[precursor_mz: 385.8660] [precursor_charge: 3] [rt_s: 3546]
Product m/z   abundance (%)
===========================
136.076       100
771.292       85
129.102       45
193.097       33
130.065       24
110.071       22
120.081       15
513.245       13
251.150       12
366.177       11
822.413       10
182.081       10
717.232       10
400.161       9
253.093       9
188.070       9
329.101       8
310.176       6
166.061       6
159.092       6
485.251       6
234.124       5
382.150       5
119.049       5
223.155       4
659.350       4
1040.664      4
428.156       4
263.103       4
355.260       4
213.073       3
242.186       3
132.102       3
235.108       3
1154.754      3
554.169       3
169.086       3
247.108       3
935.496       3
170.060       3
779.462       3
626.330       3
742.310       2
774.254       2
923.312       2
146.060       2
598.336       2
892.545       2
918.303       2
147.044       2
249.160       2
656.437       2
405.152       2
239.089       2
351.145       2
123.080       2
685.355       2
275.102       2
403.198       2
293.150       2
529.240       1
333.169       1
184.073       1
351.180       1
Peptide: GYLHDFLKY - 99%
Chemical formula: C57H78N12O14
Taxon: Homo sapiens
Fragment annotation: 182.081 y1 +Y, 310.176 y2 +K, 685.355 y5 +DFL, 822.413 y6 +H, 935.496 y7 +L, 293.150 y2-NH3, 403.198 y6-NH3 2+, 193.097 a2, 366.177 int(LHD), 400.161 int(HDF), 513.245 int(LHDF), 529.240 int(YLHD), 110.071 imm(H), 120.081 imm(F), 136.076 imm(Y)

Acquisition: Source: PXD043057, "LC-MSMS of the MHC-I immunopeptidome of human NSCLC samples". Source organism: Homo sapiens. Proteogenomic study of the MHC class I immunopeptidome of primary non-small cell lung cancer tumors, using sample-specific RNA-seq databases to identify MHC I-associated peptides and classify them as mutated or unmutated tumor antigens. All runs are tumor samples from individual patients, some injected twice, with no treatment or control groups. Conditions of this sample: material: lung tumor tissue; clinical group: non-small cell lung carcinoma; extract: MHC class I immunoprecipitation (W6/32), eluted peptides. Enzyme: none (no digestion step). Which instrument? orbitrap.